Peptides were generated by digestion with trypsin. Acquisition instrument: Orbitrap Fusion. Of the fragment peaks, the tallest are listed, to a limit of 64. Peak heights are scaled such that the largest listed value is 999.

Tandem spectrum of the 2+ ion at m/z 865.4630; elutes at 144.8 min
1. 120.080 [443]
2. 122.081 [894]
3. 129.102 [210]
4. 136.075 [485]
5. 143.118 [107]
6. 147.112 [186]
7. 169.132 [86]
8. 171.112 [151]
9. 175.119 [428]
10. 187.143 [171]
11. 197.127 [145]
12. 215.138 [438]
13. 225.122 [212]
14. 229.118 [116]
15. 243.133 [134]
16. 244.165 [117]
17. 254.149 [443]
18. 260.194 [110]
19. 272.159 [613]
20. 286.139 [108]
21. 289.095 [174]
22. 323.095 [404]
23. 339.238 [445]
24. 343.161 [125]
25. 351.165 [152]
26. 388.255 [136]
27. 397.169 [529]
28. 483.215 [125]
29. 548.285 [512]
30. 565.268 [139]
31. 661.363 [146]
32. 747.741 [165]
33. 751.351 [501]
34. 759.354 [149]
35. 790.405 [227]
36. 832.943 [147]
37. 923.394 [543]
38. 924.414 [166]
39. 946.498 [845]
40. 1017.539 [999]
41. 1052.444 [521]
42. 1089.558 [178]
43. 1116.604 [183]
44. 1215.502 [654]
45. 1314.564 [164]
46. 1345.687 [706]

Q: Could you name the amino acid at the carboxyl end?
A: Lysine (K).

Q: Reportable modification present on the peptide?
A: Yes - carbamidomethylation on C13.

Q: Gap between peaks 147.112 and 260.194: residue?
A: The gap comes to 113.082. The residue that fits is leucine or isoleucine (L/I), residue mass 113.084.

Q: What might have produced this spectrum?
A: IGTINDVAGVELC[Carbamidomethyl]GALK
Reliability: very high, 99%

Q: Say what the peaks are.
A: 129.102 (y1-H2O), 143.118 (a2), 147.112 (y1), 171.112 (b2), 244.165 (a3), 254.149 (b3-H2O), 260.194 (y2), 272.159 (b3), 286.139 (DVA internal), 289.095 (C[Carbamidomethyl]GA internal), 343.161 (IND internal), 388.255 (y4), 548.285 (y5), 661.363 (y6), 790.405 (y7), 946.498 (y9), 1017.539 (y10), 1116.604 (y11), 1345.687 (y13)